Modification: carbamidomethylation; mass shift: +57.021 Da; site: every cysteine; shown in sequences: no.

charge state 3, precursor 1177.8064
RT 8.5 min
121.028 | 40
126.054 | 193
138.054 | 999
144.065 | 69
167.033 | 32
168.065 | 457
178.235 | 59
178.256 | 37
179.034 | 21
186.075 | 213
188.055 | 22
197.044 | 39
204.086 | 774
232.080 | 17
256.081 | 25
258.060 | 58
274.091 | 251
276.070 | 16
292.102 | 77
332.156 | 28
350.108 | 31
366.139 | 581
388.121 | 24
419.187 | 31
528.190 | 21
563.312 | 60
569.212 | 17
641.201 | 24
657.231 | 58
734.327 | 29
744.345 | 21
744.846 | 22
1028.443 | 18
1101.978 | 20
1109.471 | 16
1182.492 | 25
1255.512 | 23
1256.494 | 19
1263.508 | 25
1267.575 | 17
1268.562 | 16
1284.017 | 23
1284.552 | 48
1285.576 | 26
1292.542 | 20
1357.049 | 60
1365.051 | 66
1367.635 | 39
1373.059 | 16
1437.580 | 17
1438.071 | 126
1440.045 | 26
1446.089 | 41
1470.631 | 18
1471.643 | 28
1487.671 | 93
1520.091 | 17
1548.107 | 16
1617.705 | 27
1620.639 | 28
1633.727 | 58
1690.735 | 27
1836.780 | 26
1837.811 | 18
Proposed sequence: no peptide assigned
Neutral mass: 3530.397 Da

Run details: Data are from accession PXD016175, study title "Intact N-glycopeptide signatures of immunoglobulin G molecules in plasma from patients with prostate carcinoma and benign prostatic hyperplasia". Sampled organism(s): Homo sapiens. Experimental condition: material: blood plasma, purified IgG; clinical group: benign prostatic hyperplasia; extract: HILIC N-glycopeptide enrichment. Proteins were subjected to digestion with trypsin. Instrument and fragmentation method: Orbitrap Fusion Lumos, HCD.